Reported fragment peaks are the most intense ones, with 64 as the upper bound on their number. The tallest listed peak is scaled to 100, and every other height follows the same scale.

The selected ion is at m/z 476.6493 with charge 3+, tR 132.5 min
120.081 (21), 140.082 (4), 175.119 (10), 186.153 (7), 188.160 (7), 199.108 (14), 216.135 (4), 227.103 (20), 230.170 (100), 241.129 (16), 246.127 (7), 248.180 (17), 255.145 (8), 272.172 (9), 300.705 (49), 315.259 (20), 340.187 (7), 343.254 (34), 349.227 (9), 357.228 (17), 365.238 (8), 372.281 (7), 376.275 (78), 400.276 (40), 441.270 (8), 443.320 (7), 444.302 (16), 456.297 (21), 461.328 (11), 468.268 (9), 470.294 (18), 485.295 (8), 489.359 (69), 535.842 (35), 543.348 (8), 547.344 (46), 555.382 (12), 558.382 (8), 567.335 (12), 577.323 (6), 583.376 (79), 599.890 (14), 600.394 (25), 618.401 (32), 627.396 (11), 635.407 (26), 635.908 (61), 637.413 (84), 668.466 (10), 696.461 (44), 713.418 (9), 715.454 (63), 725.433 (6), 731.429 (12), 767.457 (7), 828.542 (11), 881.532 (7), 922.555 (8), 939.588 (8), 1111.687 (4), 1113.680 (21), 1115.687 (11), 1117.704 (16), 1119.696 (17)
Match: (+229.16)-ITRLPELK(+229.16) (high, 99%)
Monoisotopic mass: 1426.9277 Da; Mass error: -1.2 ppm; Share of listed intensity explained: 51%; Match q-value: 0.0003; From protein: Glutamyl aminopeptidase (ENPEP, Q07075); Order not shown by the fragments: none
Marked peaks:
  376.275 y1
  489.359 y2
  618.401 y3
  715.454 y4
  828.542 y5
  543.348 y7++
  343.254 b1
  444.302 b2
  300.705 b3++
  939.588 b6
  470.294 b6++
  600.394 y3-H2O
  349.227 y4-H2O++
  583.376 b3-NH3
  696.461 b4-NH3
  922.555 b6-NH3
  315.259 a1
  199.108 int. PE-CO
  227.103 int. PE
  340.187 int. LPE
  230.170 tag ion

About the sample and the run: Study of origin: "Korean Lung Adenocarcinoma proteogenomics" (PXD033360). Sample: Homo sapiens. The sample: material: lung tissue; clinical group: never-smoker lung adenocarcinoma without EGFR or ALK alteration; extract: tryptic peptides, high-pH reversed-phase fraction, global proteome; fraction: 22. The digestion used trypsin. Note that the data were acquired on Q Exactive with HCD fragmentation.